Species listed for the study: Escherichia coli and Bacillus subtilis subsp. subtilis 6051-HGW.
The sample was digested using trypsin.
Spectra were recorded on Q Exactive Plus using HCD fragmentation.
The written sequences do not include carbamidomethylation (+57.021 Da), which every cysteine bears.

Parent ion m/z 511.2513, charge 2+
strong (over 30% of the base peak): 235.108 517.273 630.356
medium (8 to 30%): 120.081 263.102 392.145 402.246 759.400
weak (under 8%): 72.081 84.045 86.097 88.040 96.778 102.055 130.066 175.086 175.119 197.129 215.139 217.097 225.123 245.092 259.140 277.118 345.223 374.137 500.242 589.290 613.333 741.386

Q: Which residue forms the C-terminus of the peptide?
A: Arginine, written R.

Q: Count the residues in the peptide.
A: 9 residues long.

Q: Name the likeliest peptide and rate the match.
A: DFELN[Deamidated]GGIR - 99%

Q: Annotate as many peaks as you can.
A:
84.045	imm. E-H2O
86.097	imm. L/I
88.040	a1
102.055	imm. E
120.081	imm. F
175.119	y1
235.108	a2
245.092	b2-H2O
259.140	y5^2+
263.102	b2
277.118	int FE
345.223	y3
374.137	b3-H2O
392.145	b3
402.246	y4
500.242	y5-NH3
517.273	y5
613.333	y6-NH3
630.356	y6
741.386	y7-H2O
759.400	y7

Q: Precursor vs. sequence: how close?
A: Referenced to the computed m/z of 511.2511, the error is +0.4 ppm.

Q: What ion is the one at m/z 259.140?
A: You are looking at y5^2+ at m/z 259.140, which corresponds to the last 5 residues (NGGIR), charge 2+.